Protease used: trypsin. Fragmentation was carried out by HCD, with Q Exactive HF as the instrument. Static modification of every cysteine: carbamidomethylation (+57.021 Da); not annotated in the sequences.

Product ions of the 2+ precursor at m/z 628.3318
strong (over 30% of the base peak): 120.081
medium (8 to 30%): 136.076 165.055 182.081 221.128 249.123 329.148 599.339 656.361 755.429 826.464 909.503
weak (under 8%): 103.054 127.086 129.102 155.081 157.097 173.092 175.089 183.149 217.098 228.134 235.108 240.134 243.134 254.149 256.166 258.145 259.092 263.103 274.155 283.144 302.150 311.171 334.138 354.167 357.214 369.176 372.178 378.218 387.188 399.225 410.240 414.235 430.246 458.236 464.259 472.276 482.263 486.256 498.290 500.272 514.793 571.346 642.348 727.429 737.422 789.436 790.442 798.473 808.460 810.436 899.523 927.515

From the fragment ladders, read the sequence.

A neutral mass of 1254.649 Da follows from the precursor at m/z 628.3318 with charge 2+.

b fragments, read from the N-terminus, starting with one proton (1.007):
b2 258.145: +257.138 = possibly E + K, or R + T (order not shown)
b3 387.188: +129.043 = E
b4 500.272: +113.084 = L/I
b5 599.339: +99.067 = V
b6 656.361: +57.022 = G
b7 755.429: +99.068 = V
b8 826.464: +71.035 = A
b9 927.515: +101.051 = T
Subtracting water and the last b ion from MH+: 310.13 = possibly F + Y (order not shown)

What the steps support is {257.138}ELVGVAT{310.13}; they leave the rest open. L stands for leucine or isoleucine, which have the same mass.

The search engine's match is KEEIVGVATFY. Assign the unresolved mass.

Gap 257.138 -> KE (257.138)
Gap 310.13 -> FY (310.132)
Whole peptide: calculated 1254.650 Da, measured 1254.649.

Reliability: 99%
Labelled peaks:
  182.08 y1 +Y
  329.15 y2 +F
  258.15 b2 +KE
  387.19 b3 +E
  500.27 b4 +I
  599.34 b5 +V
  656.36 b6 +G
  755.43 b7 +V
  378.22 b7^2
  826.46 b8 +A
  927.52 b9 +T
  464.26 b9^2
  240.13 b2-H2O
  369.18 b3-H2O
  482.26 b4-H2O
  737.42 b7-H2O
  808.46 b8-H2O
  909.50 b9-H2O
  472.28 a4
  571.35 a5
  727.43 a7
  798.47 a8
  899.52 a9
  129.10 int. VG-CO
  155.08 int. AT-H2O
  157.10 int. VG
  173.09 int. AT
  221.13 int. TF-CO
  228.13 int. GVA
  243.13 int. EI
  249.12 int. TF
  256.17 int. VGV
  259.09 int. EE
  354.17 int. EEI-H2O
  372.18 int. EEI
  399.23 int. EIVG
  120.08 immonium F
  136.08 immonium Y